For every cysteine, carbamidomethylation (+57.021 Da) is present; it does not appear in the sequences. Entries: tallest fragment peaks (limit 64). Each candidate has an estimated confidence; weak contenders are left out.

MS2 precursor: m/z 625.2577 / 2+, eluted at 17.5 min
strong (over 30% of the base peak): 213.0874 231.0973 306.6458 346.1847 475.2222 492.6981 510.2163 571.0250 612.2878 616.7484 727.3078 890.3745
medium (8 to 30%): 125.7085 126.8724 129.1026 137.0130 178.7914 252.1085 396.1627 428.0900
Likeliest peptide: [+42.0106]-STEYDHENGR (confidence 0.99)
Modified residues: acetylation on the N-terminus
Monoisotopic mass: 1248.5007 Da
Error: +0.1 ppm
Bonds covered: 6 of 9
Organism: Aspergillus oryzae
Neutral mass: 1248.501 Da
Residues the ladder does not order: S1-T2, N8-R10
Interpreted peaks: [(346.18, "y3"), (475.22, "y4"), (612.29, "y5"), (306.65, "y5 2+"), (727.31, "y6"), (890.37, "y7"), (510.22, "y8 2+"), (231.10, "b2"), (213.09, "b2-H2O"), (616.75, "parent-NH3 2+")]

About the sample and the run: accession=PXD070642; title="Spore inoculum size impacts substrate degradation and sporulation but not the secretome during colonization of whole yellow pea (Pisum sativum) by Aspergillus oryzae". Species listed for the study: Lathyrus oleraceus and Aspergillus oryzae RIB40. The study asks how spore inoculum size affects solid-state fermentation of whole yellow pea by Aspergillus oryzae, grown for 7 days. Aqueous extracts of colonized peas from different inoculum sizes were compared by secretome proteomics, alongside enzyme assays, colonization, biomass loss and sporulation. Conditions of this sample: material: aqueous extract of colonized pea; time: 7 days; medium: whole yellow pea (solid-state fermentation). The sample was digested using trypsin. The peptides were measured on Orbitrap Exploris 480.